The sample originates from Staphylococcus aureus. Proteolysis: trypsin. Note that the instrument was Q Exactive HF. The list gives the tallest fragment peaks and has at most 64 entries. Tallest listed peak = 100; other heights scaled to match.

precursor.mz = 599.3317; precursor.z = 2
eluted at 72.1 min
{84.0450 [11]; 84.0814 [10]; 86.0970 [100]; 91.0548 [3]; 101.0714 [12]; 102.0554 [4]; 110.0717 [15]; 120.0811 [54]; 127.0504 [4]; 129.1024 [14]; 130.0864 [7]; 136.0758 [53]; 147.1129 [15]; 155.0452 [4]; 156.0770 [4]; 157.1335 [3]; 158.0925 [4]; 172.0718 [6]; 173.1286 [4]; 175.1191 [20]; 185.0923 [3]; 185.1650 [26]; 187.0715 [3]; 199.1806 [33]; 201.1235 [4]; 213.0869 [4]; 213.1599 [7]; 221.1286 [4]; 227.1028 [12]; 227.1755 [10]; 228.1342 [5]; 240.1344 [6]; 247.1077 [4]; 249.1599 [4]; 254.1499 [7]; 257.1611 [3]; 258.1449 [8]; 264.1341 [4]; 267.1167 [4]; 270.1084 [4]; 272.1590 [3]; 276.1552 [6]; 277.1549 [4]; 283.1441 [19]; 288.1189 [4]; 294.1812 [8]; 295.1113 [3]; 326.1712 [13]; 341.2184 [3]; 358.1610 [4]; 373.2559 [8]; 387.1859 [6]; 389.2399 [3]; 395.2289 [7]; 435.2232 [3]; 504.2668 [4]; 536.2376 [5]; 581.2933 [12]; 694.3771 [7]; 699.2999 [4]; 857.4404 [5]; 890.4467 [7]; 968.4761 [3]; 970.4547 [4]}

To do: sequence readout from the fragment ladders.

Precursor neutral mass is 1196.649 Da (m/z 599.3317, charge state 2+).

Starting from water plus a proton (19.018), the y series reads from the C-terminus:
y1 147.1129: +128.0951 = K
y2 294.1812: +147.0683 = F
y3 395.2289: +101.0477 = T
y? 581.2933: +186.0644 = possibly W, or A + D, or E + G (order not shown)
y? 694.3771: +113.0838 = L/I
y? 857.4404: +163.0633 = Y
Whole peptide (MH+) minus the last y ion: 340.22 = a gap, not read here

From the N-terminus, the b series, with one proton (1.007) as its origin:
b2 213.1599: +212.1526 = possibly L/I + V (order not shown)
b3 341.2184: +128.0585 = Q

So far the sequence reads (212.1526 Da)QYL(186.0644 Da)TFK, with masses in place of the unread parts. Leu and Ile weigh the same, so both are written L.

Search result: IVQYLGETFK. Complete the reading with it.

212.1526 Da is IV, whose residues add up to 212.152.
186.0644 Da is GE, whose residues add up to 186.064.
Peptide mass: 1196.644 Da (calculated).

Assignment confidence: 99%
Labelled peaks: 147.1129 (y1), 294.1812 (y2), 395.2289 (y3), 581.2933 (y5), 694.3771 (y6), 857.4404 (y7), 213.1599 (b2), 341.2184 (b3), 129.1024 (y1-H2O), 130.0864 (y1-NH3), 277.1549 (y2-NH3), 968.4761 (y8-NH3), 185.1650 (a2), 187.0715 (internal-GE), 228.1342 (internal-VQ), 270.1084 (internal-GET-H2O), 288.1189 (internal-GET), 84.0450 (E-H2O immonium), 84.0814 (K-NH3 immonium), 86.0970 (L/I immonium), 101.0714 (Q immonium), 102.0554 (E immonium), 120.0811 (F immonium), 136.0758 (Y immonium)